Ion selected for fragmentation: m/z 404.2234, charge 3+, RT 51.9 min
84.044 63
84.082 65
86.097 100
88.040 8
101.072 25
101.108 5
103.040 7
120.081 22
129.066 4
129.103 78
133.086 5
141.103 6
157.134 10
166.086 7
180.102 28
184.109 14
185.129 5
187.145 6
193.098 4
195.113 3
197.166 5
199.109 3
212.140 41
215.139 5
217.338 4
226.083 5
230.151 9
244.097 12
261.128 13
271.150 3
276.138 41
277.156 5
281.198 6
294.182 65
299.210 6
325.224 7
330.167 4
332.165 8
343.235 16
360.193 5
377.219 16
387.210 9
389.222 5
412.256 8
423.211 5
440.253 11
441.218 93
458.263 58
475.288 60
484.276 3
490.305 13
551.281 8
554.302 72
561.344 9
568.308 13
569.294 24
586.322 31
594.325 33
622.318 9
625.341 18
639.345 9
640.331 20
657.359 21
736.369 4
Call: KTLDQAIM[Oxidation]KF (confidence 99%)
Formula: C54H91N13O16S; Share of listed intensity explained: 74%; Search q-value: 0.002; Protein: DNA repair protein RAD50 (RAD50, Q92878); Position in protein: 1126-1135; Measured neutral mass: 1209.648 Da; Residues the ladder does not order: K1-T2
Identified fragments: 84.044: imm(Q-NH3) | 84.082: imm(K-NH3) | 86.097: imm(L/I) | 88.040: imm(D) | 101.072: imm(Q) | 101.108: a1 | 120.081: imm(F) | 157.134: internal AI-CO | 166.086: y1 | 185.129: internal AI | 187.145: internal TL-CO | 212.140: b2-H2O | 215.139: internal TL | 230.151: b2 | 261.128: internal IM[Oxidation] | 276.138: internal M[Oxidation]K | 277.156: y2-NH3 | 294.182: y2 | 325.224: b3-H2O | 330.167: internal TLD | 332.165: internal AIM[Oxidation] | 343.235: b3 | 377.219: y3-CH4SO | 389.222: internal IM[Oxidation]K | 423.211: y3-H2O | 440.253: b4-H2O | 441.218: y3 | 458.263: b4 | 490.305: y4-CH4SO | 554.302: y4 | 561.344: y5-CH4SO | 568.308: b5-H2O | 569.294: b5-NH3 | 586.322: b5 | 625.341: y5 | 639.345: b6-H2O | 640.331: b6-NH3 | 657.359: b6 | 736.369: y6-NH3

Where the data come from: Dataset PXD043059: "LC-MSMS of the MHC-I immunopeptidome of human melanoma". Sample organism: Homo sapiens. The peptides were not produced by a protease digestion step. Data were collected on orbitrap.